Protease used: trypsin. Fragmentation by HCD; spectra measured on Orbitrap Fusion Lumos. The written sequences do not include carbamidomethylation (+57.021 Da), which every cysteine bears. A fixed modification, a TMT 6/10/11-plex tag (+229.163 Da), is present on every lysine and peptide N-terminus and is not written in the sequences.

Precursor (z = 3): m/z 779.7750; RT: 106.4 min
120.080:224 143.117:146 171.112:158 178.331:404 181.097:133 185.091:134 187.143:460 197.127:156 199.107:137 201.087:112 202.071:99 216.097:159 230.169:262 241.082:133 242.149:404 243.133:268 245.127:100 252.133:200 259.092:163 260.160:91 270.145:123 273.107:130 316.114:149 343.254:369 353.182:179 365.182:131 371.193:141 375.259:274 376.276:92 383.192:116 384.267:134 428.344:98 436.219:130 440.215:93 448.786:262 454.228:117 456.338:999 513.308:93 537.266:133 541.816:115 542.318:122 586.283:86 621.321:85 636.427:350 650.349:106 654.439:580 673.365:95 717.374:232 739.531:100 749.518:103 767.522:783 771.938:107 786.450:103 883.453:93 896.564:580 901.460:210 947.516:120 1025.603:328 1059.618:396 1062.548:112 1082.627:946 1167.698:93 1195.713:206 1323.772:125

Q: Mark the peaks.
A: y2 +QL 260.160, y7 717.374, y9 +PS 901.460, b1 +I 343.254, b2 +I 456.338, b4 +PT 654.439, b5 +L 767.522, b6 +E 896.564, b7 +E 1025.603, b8 +G 1082.627, b9 +L 1195.713, b10 +Q 1323.772, y2-H2O 242.149, y2-NH3 243.133, y9-H2O 883.453, b4-H2O 636.427, b5-H2O 749.518, a2 428.344, a5 739.531, int(GL-CO) 143.117, int(GL) 171.112, int(PT-H2O) 181.097, int(PS) 185.091, int(PT) 199.107, int(SQ) 216.097, int(EE-H2O) 241.082, int(PTA-H2O) 252.133, int(EE) 259.092, int(PTA) 270.145, int(EEG) 316.114, int(PTAT) 371.193, int(PSPT) 383.192, int(PSPTA) 454.228, int(PTATSQ) 586.283, whole tag 230.169

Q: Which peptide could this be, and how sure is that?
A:
* IIPTLEEGLQLPSPTATSQL (99%)

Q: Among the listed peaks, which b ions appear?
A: b1, b2, b4, b5, b6, b7, b8, b9 and b10.

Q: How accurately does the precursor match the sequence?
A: Against the calculated m/z of 779.7753, the error is -0.4 ppm.

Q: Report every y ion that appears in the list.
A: y2, y7 and y9.

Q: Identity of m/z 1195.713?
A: The peak at m/z 1195.713 comes from b9, that is, the first 9 residues (IIPTLEEGL), charge 1+.